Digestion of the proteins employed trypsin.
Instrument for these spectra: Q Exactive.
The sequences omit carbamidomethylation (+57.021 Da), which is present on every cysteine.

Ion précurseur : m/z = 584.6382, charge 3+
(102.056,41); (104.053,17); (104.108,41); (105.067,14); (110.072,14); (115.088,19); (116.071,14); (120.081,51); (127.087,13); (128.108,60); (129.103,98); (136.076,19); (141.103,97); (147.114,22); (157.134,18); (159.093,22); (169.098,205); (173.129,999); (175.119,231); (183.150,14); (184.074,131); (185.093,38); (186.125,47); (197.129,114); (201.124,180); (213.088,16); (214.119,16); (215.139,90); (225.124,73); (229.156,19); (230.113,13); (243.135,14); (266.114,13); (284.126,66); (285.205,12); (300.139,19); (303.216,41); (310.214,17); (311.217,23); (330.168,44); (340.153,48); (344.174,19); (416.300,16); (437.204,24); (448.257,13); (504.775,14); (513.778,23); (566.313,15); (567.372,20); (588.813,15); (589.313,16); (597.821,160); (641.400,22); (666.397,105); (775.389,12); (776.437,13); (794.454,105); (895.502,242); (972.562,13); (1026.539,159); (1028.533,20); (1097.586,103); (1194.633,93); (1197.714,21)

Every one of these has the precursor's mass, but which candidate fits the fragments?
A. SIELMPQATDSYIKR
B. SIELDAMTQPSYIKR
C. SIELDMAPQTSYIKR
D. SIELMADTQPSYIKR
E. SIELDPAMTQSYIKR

SIELDPAMTQSYIKR, choice E. Counting the matched b and y ions gives 6 for A, 8 for B, 10 for C, 6 for D and 14 for E.

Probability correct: 99%
Ions assigned:
102.056  imm. E
104.053  imm. M
136.076  imm. Y
141.103  PA-CO internal
169.098  PA internal
173.129  a2
175.119  y1
185.093  DP-CO internal
201.124  b2
213.088  DP internal
215.139  IE-CO internal
225.124  IE-H2O internal
230.113  TQ internal
243.135  IE internal
284.126  DPA internal
285.205  y2-H2O
300.139  PAM internal
303.216  y2
330.168  b3
416.300  y3
448.257  y7^2
504.775  y8-H2O^2
513.778  y8^2
588.813  y10-H2O^2
589.313  y10-NH3^2
597.821  y10^2
666.397  y5
776.437  y6-H2O
794.454  y6
895.502  y7
1026.539  y8
1097.586  y9
1194.633  y10